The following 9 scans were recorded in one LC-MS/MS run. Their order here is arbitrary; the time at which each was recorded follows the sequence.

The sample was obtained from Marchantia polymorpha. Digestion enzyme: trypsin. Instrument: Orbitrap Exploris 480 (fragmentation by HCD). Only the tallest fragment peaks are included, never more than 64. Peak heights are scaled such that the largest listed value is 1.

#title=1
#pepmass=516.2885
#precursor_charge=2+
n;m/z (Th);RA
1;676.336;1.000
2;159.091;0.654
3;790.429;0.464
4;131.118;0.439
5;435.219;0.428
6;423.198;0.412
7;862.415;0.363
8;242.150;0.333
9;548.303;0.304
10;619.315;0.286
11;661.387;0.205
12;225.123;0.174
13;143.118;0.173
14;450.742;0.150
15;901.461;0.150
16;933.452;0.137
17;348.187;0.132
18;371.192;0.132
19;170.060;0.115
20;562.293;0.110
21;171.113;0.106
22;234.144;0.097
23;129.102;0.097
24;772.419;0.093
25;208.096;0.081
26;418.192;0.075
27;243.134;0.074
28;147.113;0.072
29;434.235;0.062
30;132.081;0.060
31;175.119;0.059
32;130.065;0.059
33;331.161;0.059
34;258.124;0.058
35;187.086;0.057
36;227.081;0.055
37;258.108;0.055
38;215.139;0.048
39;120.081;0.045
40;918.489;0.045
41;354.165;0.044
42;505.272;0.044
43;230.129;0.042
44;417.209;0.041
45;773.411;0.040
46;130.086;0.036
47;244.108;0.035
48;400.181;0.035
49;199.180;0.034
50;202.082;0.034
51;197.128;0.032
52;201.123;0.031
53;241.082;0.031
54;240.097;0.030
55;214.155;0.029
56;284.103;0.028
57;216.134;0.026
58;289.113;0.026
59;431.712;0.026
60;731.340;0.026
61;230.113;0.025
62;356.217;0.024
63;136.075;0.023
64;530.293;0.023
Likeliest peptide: LQEIISNSK
How sure: near certain
Fragment annotation:
ion	m/z
y7	790.429
y4	435.219
b2	242.150
y5	548.303
y6	661.387
b2-NH3	225.123
y8-H2O^2	450.742
y8-NH3	901.461
y3	348.187
b3	371.192
y2	234.144
y1-H2O	129.102
y7-H2O	772.419
y4-NH3	418.192
y1	147.113
y3-NH3	331.161
y8	918.489
b3-NH3	354.165
y4-H2O	417.209
y1-NH3	130.086
a2	214.155
y2-H2O	216.134
SNS internal	289.113
EII internal	356.217
y5-H2O	530.293
Elution time: 40.3 minutes

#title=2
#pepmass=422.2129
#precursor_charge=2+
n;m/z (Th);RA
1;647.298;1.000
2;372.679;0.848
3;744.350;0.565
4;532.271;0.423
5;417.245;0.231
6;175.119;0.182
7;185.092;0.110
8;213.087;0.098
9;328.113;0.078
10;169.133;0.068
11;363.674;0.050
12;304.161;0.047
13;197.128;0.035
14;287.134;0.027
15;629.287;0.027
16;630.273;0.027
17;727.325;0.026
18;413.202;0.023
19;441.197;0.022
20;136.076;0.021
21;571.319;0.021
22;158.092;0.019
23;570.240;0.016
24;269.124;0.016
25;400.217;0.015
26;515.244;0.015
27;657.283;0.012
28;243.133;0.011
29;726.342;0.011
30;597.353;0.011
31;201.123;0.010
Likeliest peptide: VPDDLER
How sure: near certain
Fragment annotation:
ion	m/z
y5	647.298
y6^2	372.679
y6	744.350
y4	532.271
y3	417.245
y1	175.119
PD-CO internal	185.092
PD internal	213.087
PDD internal	328.113
a2	169.133
y6-H2O^2	363.674
y2	304.161
b2	197.128
y2-NH3	287.134
y5-H2O	629.287
y5-NH3	630.273
y6-NH3	727.325
PDDL internal	441.197
y1-NH3	158.092
PDDLE internal	570.240
y3-NH3	400.217
y4-NH3	515.244
LE internal	243.133
y6-H2O	726.342
Elution time: 34.6 minutes

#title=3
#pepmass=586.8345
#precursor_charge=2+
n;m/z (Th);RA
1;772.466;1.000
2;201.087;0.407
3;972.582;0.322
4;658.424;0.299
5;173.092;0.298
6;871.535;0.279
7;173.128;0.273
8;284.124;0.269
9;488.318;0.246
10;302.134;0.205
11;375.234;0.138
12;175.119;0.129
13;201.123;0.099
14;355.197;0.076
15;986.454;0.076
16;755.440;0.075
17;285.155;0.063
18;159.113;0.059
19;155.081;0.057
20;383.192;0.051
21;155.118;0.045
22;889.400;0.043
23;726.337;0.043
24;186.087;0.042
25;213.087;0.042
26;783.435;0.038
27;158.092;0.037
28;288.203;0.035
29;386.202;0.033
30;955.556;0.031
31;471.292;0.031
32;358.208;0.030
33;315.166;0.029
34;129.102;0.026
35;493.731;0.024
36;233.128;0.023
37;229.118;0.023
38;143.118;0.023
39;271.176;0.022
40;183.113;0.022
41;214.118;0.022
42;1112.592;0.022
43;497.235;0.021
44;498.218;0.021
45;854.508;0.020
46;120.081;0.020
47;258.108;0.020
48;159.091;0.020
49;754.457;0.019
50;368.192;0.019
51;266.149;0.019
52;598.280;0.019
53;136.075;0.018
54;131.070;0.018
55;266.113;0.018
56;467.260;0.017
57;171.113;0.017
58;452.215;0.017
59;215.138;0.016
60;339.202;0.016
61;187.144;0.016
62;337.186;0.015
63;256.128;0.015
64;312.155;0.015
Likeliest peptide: AETVNAVLSLR
How sure: near certain
Fragment annotation:
ion	m/z
y7	772.466
b2	201.087
y9	972.582
y6	658.424
a2	173.092
y8	871.535
TV-CO internal	173.128
b3-H2O	284.124
y4	488.318
b3	302.134
y3	375.234
y1	175.119
TV internal	201.123
y7-NH3	755.440
VNA internal	285.155
b4-H2O	383.192
NA internal	186.087
y1-NH3	158.092
y2	288.203
TVNA internal	386.202
y9-NH3	955.556
y4-NH3	471.292
y3-NH3	358.208
TVN internal	315.166
AV-CO internal	143.118
y2-NH3	271.176
TV-H2O internal	183.113
VN internal	214.118
b5-H2O	497.235
b5-NH3	498.218
y8-NH3	854.508
y7-H2O	754.457
AV internal	171.113
Elution time: 76.1 minutes

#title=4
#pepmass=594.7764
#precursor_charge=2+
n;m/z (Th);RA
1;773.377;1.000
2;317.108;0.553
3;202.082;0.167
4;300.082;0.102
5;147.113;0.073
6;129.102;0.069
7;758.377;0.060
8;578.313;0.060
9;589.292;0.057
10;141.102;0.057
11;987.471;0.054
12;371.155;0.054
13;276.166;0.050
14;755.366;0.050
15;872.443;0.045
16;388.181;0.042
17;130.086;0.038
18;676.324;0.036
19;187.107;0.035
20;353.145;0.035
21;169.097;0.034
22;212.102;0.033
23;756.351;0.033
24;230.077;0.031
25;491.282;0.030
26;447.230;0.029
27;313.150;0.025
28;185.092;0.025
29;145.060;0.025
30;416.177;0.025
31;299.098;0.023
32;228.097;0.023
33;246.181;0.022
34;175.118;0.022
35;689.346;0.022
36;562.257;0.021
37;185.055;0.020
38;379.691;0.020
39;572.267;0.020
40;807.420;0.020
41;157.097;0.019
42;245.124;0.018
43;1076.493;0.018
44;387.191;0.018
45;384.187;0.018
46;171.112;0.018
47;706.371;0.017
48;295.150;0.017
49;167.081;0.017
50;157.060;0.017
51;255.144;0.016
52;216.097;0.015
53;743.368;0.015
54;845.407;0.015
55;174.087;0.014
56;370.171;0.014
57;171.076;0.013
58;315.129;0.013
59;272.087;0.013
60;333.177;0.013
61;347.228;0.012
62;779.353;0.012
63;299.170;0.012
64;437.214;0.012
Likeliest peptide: SNDVPSPSETR
How sure: near certain
Fragment annotation:
ion	m/z
y7	773.377
b3	317.108
b2	202.082
b3-NH3	300.082
y5	589.292
y9	987.471
y2	276.166
y7-H2O	755.366
y8	872.443
y3-NH3	388.181
y6	676.324
y7-NH3	756.351
ND internal	230.077
PS internal	185.092
b4	416.177
b3-H2O	299.098
y1	175.118
b2-NH3	185.055
y5-NH3	572.267
PS-CO internal	157.097
y7^2	387.191
y5^2	295.150
PS-H2O internal	167.081
a2	174.087
Elution time: 31.7 minutes

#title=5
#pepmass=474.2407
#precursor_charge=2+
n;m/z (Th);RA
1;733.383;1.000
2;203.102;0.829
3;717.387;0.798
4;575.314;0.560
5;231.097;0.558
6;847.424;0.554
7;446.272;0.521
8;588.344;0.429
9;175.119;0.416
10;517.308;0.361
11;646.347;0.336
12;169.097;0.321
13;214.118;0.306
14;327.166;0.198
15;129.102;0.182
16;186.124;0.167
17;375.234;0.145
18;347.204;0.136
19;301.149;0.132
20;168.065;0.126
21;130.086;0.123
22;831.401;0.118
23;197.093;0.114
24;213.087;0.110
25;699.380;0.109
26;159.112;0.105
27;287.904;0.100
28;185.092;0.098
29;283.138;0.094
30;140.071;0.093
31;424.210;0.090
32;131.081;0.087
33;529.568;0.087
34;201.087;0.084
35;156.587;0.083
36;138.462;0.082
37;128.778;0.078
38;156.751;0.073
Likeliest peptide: TEEAAVATR
How sure: near certain
Fragment annotation:
ion	m/z
a2	203.102
y7	717.387
b2	231.097
y4	446.272
y6	588.344
y1	175.119
y5	517.308
y3	347.204
b2-H2O	213.087
y7-H2O	699.380
EA internal	201.087
Elution time: 21.6 minutes

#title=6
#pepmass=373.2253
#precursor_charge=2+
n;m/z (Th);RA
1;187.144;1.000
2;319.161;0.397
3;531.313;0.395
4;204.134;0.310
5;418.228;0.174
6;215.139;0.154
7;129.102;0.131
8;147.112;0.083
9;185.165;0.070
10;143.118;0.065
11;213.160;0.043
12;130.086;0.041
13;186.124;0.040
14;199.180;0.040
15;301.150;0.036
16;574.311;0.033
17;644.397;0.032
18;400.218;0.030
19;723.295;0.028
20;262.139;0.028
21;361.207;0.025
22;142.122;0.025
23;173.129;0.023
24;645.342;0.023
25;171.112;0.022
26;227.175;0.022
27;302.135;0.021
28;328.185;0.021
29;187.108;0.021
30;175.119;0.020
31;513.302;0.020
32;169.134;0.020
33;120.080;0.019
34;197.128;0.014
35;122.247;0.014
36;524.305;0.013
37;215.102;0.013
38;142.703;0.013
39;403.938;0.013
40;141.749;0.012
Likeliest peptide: TLLVDGK
How sure: near certain
Fragment annotation:
ion	m/z
a2	187.144
y3	319.161
y5	531.313
y2	204.134
y4	418.228
b2	215.139
y1-H2O	129.102
y1	147.112
LV-CO internal	185.165
LV internal	213.160
y1-NH3	130.086
y2-H2O	186.124
LL-CO internal	199.180
y3-H2O	301.150
y6	644.397
y4-H2O	400.218
LL internal	227.175
y3-NH3	302.135
LVD internal	328.185
y2-NH3	187.108
y5-H2O	513.302
b2-H2O	197.128
b5-H2O	524.305
VD internal	215.102
Elution time: 41.5 minutes

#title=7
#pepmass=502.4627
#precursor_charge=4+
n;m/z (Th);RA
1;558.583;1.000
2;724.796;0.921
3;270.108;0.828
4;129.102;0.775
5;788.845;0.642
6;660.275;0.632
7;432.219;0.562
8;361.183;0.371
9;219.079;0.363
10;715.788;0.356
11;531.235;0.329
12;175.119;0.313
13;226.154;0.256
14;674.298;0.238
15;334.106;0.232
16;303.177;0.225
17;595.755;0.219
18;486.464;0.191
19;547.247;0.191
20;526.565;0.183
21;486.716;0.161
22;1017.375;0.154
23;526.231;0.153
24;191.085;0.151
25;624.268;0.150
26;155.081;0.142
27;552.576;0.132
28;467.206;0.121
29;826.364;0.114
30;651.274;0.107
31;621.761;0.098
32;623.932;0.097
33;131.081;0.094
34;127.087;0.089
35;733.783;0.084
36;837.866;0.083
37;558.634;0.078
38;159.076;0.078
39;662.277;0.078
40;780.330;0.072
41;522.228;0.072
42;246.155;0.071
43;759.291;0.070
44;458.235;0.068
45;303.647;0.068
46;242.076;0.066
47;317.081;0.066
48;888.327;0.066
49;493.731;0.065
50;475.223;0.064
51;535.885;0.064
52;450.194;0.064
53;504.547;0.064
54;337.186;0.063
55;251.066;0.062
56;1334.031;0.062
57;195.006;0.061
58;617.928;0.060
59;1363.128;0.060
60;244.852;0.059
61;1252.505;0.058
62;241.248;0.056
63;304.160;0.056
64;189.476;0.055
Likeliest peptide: M[Oxidation]ADPKEEEQRDDDAGER
How sure: near certain
Fragment annotation:
ion	m/z
y14^3	558.583
y12^2	724.796
b3-CH4SO	270.108
y13^2	788.845
y11^2	660.275
y4	432.219
y3	361.183
b2	219.079
y12-H2O^2	715.788
y9^2	531.235
y1	175.119
PK internal	226.154
b3	334.106
y10^2	595.755
precursor-CH4SO^4	486.464
y5	547.247
y13^3 isotope	526.565
precursor-CH4SO^4 isotope	486.716
y13^3	526.231
a2	191.085
b2-CH4SO	155.081
y8^2	467.206
y11-H2O^2	651.274
y6	662.277
y13-NH3^2	780.330
y9-H2O^2	522.228
y7-H2O	759.291
y2	304.160
Elution time: 19.7 minutes

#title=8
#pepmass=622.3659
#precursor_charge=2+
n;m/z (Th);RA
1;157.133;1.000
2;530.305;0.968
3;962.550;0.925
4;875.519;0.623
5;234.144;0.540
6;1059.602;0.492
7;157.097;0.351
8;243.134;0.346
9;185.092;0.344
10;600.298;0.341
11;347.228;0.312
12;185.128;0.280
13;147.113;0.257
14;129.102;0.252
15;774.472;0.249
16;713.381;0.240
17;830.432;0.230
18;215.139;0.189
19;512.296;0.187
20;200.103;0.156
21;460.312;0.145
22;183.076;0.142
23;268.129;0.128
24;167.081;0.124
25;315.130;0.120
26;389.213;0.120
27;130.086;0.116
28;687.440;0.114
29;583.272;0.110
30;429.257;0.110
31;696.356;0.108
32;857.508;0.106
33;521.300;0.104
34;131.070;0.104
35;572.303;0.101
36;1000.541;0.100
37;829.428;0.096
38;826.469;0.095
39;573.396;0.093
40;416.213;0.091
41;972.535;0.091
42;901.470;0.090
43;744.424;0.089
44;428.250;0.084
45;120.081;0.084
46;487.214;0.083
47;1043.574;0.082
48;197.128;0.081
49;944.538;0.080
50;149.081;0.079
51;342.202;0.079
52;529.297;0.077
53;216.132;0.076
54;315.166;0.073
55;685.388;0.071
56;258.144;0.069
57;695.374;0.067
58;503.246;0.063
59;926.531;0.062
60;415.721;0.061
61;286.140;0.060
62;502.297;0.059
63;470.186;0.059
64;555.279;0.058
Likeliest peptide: ALPSTSNLIISK
How sure: near certain
Fragment annotation:
ion	m/z
a2	157.133
y10^2	530.305
y9	962.550
y8	875.519
y2	234.144
y10	1059.602
PS-CO internal	157.097
PS internal	185.092
PSTSNL internal	600.298
y3	347.228
b2	185.128
y1	147.113
y1-H2O	129.102
y7	774.472
y4	460.312
PST-H2O internal	268.129
PS-H2O internal	167.081
y1-NH3	130.086
y6	687.440
y8-H2O^2	429.257
y8-H2O	857.508
y10-H2O^2	521.300
y5	573.396
TSNL internal	416.213
SNLI internal	428.250
PSTSN internal	487.214
y9-H2O	944.538
y2-H2O	216.132
SNL internal	315.166
PST internal	286.140
Elution time: 70.7 minutes

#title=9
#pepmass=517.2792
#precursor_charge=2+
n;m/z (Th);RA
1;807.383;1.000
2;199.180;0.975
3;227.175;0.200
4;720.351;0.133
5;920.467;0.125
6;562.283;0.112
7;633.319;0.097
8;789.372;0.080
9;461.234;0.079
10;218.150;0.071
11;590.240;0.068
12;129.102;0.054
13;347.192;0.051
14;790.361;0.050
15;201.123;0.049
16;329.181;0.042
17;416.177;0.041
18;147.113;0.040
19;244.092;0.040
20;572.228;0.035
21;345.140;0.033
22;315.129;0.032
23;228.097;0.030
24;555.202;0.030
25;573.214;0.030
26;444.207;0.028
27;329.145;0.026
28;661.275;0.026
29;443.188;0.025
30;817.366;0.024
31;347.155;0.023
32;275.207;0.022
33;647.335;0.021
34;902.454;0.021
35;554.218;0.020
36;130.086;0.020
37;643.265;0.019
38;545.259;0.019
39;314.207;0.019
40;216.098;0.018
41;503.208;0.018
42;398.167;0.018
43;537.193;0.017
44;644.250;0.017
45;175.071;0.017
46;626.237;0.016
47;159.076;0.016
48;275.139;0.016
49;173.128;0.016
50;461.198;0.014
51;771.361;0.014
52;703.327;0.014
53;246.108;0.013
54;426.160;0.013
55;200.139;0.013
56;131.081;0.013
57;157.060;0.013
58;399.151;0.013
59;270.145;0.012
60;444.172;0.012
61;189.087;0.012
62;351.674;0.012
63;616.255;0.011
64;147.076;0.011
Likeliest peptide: IISSATNEAK
How sure: near certain
Fragment annotation:
ion	m/z
y8	807.383
a2	199.180
b2	227.175
y7	720.351
y9	920.467
y5	562.283
y6	633.319
y8-H2O	789.372
y4	461.234
y2	218.150
y1-H2O	129.102
y3	347.192
y8-NH3	790.361
y2-NH3	201.123
y3-H2O	329.181
ATNE internal	416.177
y1	147.113
NE internal	244.092
TNE internal	345.140
NEA internal	315.129
SSA-H2O internal	228.097
y4-NH3	444.207
SSAT internal	347.155
y9-H2O	902.454
y1-NH3	130.086
y5-NH3	545.259
b3	314.207
TN internal	216.098
SS internal	175.071
SA internal	159.076
y7-NH3	703.327
SSA internal	246.108
y2-H2O	200.139
SA-CO internal	131.081
SS-H2O internal	157.060
y7-H2O^2	351.674
SS-CO internal	147.076
Elution time: 23.8 minutes